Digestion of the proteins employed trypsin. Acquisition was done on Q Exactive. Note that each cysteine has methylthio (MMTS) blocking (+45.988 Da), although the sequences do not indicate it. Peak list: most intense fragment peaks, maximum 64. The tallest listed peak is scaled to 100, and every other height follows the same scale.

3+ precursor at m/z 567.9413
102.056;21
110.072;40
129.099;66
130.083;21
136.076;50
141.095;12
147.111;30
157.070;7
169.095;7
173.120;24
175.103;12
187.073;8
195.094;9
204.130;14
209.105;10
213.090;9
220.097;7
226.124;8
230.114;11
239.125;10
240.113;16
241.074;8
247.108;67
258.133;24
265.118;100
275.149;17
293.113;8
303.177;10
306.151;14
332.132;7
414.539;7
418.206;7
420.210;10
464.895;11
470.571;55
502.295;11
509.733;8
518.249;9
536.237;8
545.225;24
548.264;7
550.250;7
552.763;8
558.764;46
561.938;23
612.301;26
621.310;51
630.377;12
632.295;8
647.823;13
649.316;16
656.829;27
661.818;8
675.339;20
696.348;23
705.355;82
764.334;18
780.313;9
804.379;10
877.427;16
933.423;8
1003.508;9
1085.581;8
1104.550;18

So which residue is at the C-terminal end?
Lysine [K].

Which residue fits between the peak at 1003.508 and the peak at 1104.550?
Between the peaks lies a gap of 101.042, matching threonine (T), for which the residue mass is 101.048.

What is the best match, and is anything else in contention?
EYPAHTEEDKQVQK
Confidence in the match: 99%

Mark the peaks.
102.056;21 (a(1))
110.072;40 (imm. H)
129.099;66 (unassigned)
130.083;21 (unassigned)
136.076;50 (imm. Y)
141.095;12 (unassigned)
147.111;30 (y(1))
157.070;7 (unassigned)
169.095;7 (unassigned)
173.120;24 (unassigned)
175.103;12 (unassigned)
187.073;8 (unassigned)
195.094;9 (unassigned)
204.130;14 (unassigned)
209.105;10 (internal-AH)
213.090;9 (unassigned)
220.097;7 (unassigned)
226.124;8 (unassigned)
230.114;11 (unassigned)
239.125;10 (unassigned)
240.113;16 (unassigned)
241.074;8 (unassigned)
247.108;67 (unassigned)
258.133;24 (unassigned)
265.118;100 (a(2))
275.149;17 (unassigned)
293.113;8 (b(2))
303.177;10 (unassigned)
306.151;14 (unassigned)
332.132;7 (unassigned)
414.539;7 (unassigned)
418.206;7 (unassigned)
420.210;10 (unassigned)
464.895;11 (unassigned)
470.571;55 (y(12)+++)
502.295;11 (y(4))
509.733;8 (unassigned)
518.249;9 (unassigned)
536.237;8 (unassigned)
545.225;24 (unassigned)
548.264;7 (unassigned)
550.250;7 (unassigned)
552.763;8 (unassigned)
558.764;46 (unassigned)
561.938;23 (p-H2O+++)
612.301;26 (y(10)-H2O++)
621.310;51 (y(10)++)
630.377;12 (unassigned)
632.295;8 (unassigned)
647.823;13 (y(11)-H2O++)
649.316;16 (unassigned)
656.829;27 (y(11)++)
661.818;8 (unassigned)
675.339;20 (unassigned)
696.348;23 (y(12)-H2O++)
705.355;82 (y(12)++)
764.334;18 (unassigned)
780.313;9 (unassigned)
804.379;10 (unassigned)
877.427;16 (unassigned)
933.423;8 (unassigned)
1003.508;9 (y(8))
1085.581;8 (unassigned)
1104.550;18 (y(9))